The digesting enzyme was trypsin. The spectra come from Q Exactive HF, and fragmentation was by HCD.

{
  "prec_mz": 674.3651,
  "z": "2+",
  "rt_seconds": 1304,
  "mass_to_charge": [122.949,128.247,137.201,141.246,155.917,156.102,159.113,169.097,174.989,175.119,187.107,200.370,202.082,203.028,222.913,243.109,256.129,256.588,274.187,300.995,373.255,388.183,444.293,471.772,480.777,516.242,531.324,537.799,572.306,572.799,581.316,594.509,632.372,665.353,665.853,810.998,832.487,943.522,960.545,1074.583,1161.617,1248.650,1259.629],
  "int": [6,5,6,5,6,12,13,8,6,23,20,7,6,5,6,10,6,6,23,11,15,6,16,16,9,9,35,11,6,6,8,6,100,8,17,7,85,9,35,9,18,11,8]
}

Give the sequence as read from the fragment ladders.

The neutral mass is 1346.716 Da for the 2+ precursor at m/z 674.3651.

y ions in order from the C-terminus, measured from water plus a proton (19.018):
y1 175.119: +156.101 = R
y2 274.187: +99.068 = V
y3 373.255: +99.068 = V
y4 444.293: +71.038 = A
y5 531.324: +87.031 = S
y6 632.372: +101.048 = T
y 832.487: +200.115 = a gap consistent with L/I + S, or T + V
y 960.545: +128.058 = Q
y 1074.583: +114.038 = N
y 1161.617: +87.034 = S
y 1248.650: +87.033 = S
Mass difference, last y ion to MH+: 99.07 = V

Reading the b ions from the N-terminus, with a proton (1.007) as the start:
b2 187.107: +186.100 = a gap consistent with S + V
b4 388.183: +201.076 = a gap consistent with N + S
b5 516.242: +128.059 = Q

The steps fix VSSNQ[200.115 Da]TSAVVR, where a mass stands for residues that they leave open.

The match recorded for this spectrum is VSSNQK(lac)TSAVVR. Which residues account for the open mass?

Gap 200.115 -> K(lac) (200.116)
The peptide's calculated mass is 1346.715 Da.

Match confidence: fairly confident, 90%
Ions assigned:
159.113,a2
169.097,b2-H2O
175.119,y1
187.107,b2
202.082,int. SN
243.109,int. NQ
256.129,b3-H2O
274.187,y2
373.255,y3
388.183,b4
444.293,y4
471.772,y8-H2O^2
480.777,y8^2
516.242,b5
531.324,y5
537.799,y9^2
572.306,y10-H2O^2
572.799,y10-NH3^2
581.316,y10^2
632.372,y6
665.353,precursor-H2O^2
665.853,precursor-NH3^2
832.487,y7
943.522,y8-NH3
960.545,y8
1074.583,y9
1161.617,y10
1248.650,y11